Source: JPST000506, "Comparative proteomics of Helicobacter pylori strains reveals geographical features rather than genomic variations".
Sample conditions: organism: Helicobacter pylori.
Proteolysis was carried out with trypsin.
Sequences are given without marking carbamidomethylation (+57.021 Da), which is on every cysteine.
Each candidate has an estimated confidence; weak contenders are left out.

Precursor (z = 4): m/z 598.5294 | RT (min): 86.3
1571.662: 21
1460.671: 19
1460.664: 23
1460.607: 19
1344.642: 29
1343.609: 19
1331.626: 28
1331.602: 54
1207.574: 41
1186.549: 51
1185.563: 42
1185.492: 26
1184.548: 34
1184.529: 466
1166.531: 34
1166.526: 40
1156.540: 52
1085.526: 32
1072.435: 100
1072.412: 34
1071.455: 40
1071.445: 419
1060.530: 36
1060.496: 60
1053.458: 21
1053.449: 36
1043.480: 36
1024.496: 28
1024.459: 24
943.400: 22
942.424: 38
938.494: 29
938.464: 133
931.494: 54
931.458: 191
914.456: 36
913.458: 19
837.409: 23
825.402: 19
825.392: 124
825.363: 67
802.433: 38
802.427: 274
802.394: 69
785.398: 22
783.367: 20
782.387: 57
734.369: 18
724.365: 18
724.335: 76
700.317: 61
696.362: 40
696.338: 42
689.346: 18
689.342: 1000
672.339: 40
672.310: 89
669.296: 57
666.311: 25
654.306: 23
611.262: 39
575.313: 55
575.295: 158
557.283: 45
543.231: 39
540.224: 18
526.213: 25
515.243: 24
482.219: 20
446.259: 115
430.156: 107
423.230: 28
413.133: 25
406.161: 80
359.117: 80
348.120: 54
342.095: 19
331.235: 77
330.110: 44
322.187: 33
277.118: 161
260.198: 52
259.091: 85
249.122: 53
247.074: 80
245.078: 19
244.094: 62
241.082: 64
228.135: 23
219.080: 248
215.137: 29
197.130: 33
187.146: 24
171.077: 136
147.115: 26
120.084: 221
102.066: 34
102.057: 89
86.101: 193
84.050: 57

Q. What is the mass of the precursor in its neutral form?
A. 2390.088 Da, obtained as 4 × (m/z − 1.00728).

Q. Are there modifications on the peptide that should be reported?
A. No, none.

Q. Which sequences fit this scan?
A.
1) DMTIAHLCEIFEEINEDALK: 0.99

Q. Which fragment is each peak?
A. 147.115 -> y1, 260.198 -> y2, 331.235 -> y3, 446.259 -> y4, 575.295 -> y5, 689.346 -> y6, 802.433 -> y7, 931.458 -> y8, 1060.530 -> y9, 1207.574 -> y10, 247.074 -> b2, 348.120 -> b3, 669.296 -> b6, 782.387 -> b7, 942.424 -> b8, 1071.455 -> b9, 1184.548 -> b10, 1331.602 -> b11, 666.311 -> b11^2, 1460.664 -> b12, 557.283 -> y5-18, 672.310 -> y6-17, 785.398 -> y7-17, 913.458 -> y8-18, 914.456 -> y8-17, 1043.480 -> y9-17, 330.110 -> b3-18, 1053.449 -> b9-18, 1166.531 -> b10-18, 1571.662 -> b13-18, 219.080 -> a2, 322.187 -> internal IAH, 359.117 -> internal NED, 406.161 -> internal FEE, 430.156 -> internal NEDA, 482.219 -> internal AHLC, 540.224 -> internal HLCE

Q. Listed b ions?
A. b2, b3, b6, b7, b8, b9, b10, b11 and b12.